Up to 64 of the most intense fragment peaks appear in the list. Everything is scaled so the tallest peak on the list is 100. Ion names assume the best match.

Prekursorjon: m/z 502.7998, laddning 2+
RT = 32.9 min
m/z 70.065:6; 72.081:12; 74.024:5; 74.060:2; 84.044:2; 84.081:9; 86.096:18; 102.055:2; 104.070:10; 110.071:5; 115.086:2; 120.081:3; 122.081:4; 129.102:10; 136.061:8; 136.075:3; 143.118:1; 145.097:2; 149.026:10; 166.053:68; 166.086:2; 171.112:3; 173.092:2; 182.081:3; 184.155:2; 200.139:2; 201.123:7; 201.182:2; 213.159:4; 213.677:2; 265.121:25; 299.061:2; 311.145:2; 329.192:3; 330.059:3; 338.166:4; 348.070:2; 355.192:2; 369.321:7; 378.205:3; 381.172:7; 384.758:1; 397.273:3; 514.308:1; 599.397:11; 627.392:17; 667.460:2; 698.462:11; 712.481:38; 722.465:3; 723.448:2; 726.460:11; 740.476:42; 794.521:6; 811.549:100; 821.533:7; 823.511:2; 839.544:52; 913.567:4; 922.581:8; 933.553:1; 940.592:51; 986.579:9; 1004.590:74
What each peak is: y1 +M[Oxidation] at 166.053 | y2 +V at 265.121 | y3 +L at 378.205 | y8 at 933.553 | b2 +AT at 173.092 | b3 +R at 329.192 | b5 +KG at 514.308 | b6 +I at 627.392 | b7 +L at 740.476 | b8 +V at 839.544 | y1-CH4SO at 102.055 | y2-CH4SO at 201.123 | b7-H2O at 722.465 | b7-NH3 at 723.448 | b8-H2O at 821.533 | a2 at 145.097 | a6 at 599.397 | a7 at 712.481 | a8 at 811.549 | precursor at 1004.590 | imm(V) at 72.081 | imm(T) at 74.060 | imm(K-NH3) at 84.081 | imm(L/I) at 86.096
Assignment: ATRKGILVM[Oxidation] (confident, 99%)
PTMs: oxidation on M9 | Chemical formula: C43H81N13O12S | Precursor error: +0.2 ppm | Intensity explained: 69% | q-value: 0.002 | Protein: D-3-phosphoglycerate dehydrogenase (PHGDH, O43175)

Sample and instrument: Species listed for the study: Homo sapiens and Human immunodeficiency virus 1. Sample details: strain: CD4.221-C*12:02; material: B lymphoblastoid cells; treatment: HIV-1 NL4-3 infection; genotype: virus wild type; time: 3 days post infection; extract: HLA class I peptides (W6/32 immunoprecipitation); fraction: even fraction pool. Which protease was used? None; the peptides were measured undigested. These spectra were measured on Q Exactive HF.